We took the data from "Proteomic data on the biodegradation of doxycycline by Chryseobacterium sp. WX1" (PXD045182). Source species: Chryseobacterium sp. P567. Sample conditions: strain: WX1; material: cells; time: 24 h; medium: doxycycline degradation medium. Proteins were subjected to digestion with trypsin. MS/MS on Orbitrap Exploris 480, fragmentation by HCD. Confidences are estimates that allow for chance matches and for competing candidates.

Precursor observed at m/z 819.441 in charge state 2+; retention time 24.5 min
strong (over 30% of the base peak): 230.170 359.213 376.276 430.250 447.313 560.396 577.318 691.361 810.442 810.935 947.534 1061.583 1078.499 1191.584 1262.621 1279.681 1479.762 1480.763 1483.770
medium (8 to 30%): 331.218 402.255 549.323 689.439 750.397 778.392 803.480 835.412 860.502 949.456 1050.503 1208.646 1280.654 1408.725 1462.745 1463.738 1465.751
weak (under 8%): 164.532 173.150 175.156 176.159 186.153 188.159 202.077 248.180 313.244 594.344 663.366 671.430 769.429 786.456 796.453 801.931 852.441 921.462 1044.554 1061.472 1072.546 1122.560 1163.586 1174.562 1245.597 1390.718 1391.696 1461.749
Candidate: (tmt)-EAFNSGNEIAK(tmt)
Confidence: 0.90
Lower-ranked matches: -
Mods: a TMT 6/10/11-plex tag on the N-terminus and a TMT 6/10/11-plex tag on K11
Formula: C66[13C]8H118N16[15N]2O23
Bond coverage: 10 of 10
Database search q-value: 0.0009
Precursor neutral mass: 1636.867 Da
Order not shown by the fragments: none
Peak identities:
376.276,y1
447.313,y2
560.396,y3
689.439,y4
803.480,y5
860.502,y6
947.534,y7
1061.583,y8
1208.646,y9
1279.681,y10
359.213,b1
430.250,b2
577.318,b3
691.361,b4
778.392,b5
835.412,b6
949.456,b7
1078.499,b8
1191.584,b9
1262.621,b10
671.430,y4-18
786.456,y5-17
1044.554,y8-17
1061.472,b8-17
1174.562,b9-17
1245.597,b10-17
331.218,a1
402.255,a2
549.323,a3
663.366,a4
750.397,a5
921.462,a7
1050.503,a8
1163.586,a9
810.442,prec-18^2
810.935,prec-17^2
230.170,whole tag